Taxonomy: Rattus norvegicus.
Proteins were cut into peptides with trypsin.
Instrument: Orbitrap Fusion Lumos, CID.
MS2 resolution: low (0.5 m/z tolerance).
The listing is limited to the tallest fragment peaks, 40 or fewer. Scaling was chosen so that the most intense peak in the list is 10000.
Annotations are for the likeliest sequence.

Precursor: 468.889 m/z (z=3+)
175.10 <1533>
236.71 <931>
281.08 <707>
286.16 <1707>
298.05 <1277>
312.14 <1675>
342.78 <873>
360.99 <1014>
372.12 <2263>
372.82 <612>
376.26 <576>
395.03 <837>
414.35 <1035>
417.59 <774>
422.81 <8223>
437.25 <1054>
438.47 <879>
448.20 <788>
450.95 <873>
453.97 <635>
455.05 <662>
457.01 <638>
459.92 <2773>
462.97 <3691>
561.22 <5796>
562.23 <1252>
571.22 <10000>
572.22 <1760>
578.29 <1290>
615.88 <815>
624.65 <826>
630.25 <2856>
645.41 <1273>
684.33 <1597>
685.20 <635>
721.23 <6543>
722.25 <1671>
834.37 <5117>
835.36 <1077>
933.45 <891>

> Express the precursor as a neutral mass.
1403.645 Da = 3 × (m/z − 1.00728).

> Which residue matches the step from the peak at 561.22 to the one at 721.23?
Here the gap is 160.01, a match for cysteine (C) with carbamidomethylation with its residue mass of 160.03.

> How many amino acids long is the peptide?
9 residues long.

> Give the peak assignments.
175.10 → y1 +R
312.14 → y2 +H
236.71 → y3++ +C[Carbamidomethyl]
571.22 → y4 +V
286.16 → y4++
684.33 → y5 +L
342.78 → y5++
422.81 → y6++ +C[Carbamidomethyl]
561.22 → b3 +[TMT6plex]-ESD
281.08 → b3++
721.23 → b4 +C[Carbamidomethyl]
360.99 → b4++
834.37 → b5 +L
417.59 → b5++
933.45 → b6 +V
615.88 → b8++ +C[Carbamidomethyl]H
455.05 → y3-NH3
462.97 → precursor-H2O+++
562.23 → b3 iso1
572.22 → y4 iso1
685.20 → y5 iso1
722.25 → b4 iso1
835.36 → b5 iso1

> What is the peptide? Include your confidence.
[TMT6plex]-ESDC[Carbamidomethyl]LVC[Carbamidomethyl]HR (prob. 99%)

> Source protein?
Receptor protein-tyrosine kinase (Egfr, A0ABK0LZB0), residues 250 to 258.

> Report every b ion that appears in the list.
b3, b4, b5, b6 and b8.